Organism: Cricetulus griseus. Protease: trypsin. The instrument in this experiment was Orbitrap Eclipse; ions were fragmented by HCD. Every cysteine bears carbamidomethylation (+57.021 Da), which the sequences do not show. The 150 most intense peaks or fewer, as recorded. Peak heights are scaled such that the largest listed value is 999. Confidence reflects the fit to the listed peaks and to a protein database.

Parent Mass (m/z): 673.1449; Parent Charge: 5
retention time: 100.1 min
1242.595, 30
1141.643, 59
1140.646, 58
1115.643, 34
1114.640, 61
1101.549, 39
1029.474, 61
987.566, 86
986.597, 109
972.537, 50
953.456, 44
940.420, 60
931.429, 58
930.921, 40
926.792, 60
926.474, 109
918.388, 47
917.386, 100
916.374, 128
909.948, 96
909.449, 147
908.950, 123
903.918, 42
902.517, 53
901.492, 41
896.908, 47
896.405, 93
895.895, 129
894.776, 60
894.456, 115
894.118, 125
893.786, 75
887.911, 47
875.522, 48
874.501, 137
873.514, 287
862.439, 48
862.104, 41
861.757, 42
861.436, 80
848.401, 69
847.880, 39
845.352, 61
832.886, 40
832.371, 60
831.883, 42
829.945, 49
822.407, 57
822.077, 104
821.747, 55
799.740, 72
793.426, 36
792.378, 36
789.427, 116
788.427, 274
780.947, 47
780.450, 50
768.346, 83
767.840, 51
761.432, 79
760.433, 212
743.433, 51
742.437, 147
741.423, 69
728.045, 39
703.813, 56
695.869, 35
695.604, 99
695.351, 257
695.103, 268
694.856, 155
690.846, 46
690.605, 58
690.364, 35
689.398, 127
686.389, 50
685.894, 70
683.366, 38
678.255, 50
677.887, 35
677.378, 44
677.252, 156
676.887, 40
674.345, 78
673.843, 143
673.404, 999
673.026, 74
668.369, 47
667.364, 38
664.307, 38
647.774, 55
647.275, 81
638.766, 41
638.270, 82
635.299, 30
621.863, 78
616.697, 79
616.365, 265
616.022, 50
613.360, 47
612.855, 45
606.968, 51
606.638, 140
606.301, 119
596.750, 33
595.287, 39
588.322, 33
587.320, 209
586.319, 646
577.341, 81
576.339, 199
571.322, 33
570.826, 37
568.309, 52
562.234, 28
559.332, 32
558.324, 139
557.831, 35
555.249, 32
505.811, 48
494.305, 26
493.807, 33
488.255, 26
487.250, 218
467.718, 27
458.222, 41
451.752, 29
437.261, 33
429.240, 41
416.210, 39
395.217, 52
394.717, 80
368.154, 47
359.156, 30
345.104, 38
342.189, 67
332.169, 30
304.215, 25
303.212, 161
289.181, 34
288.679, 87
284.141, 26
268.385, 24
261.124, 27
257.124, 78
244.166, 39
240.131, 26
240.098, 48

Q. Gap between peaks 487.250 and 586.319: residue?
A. The peaks are 99.069 apart, matching valine (V) with residue mass 99.068.

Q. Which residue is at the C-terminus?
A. It is arginine (R).

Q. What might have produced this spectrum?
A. KSEAAVPPWVDSHDEETIQQQILALSADKR (confidence 0.99)

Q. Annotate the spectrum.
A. 303.212 y2, 304.215 y2+i, 342.189 b7^2, 359.156 internal SEAA, 416.210 b4, 437.261 y8^2, 487.250 b5, 488.255 b5+i, 493.807 y9^2, 494.305 y9^2+i, 557.831 y10^2, 558.324 a6, 559.332 a6+i, 568.309 b6-H2O, 586.319 b6, 587.320 b6+i, 588.322 b6+2i, 595.287 internal PPWVD, 612.855 y11-H2O^2, 613.360 y11-NH3^2, 621.863 y11^2, 676.887 y12-H2O^2, 677.378 y12-NH3^2, 683.366 b7, 685.894 y12^2, 689.398 y6, 728.045 y19^3, 742.437 y13^2, 760.433 y7, 761.432 y7+i, 861.436 y22^3, 873.514 y8, 893.786 y23^3, 894.118 y23^3+i, 894.456 y23^3+2i, 930.921 b17-H2O^2, 931.429 b17-NH3^2, 986.597 y9, 1114.640 y10, 1115.643 y10+i

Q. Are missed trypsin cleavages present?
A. Total missed: 2 (after K1 and K29).

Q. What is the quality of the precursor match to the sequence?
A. The m/z should be 673.1463 in theory, so the error is -2.0 ppm.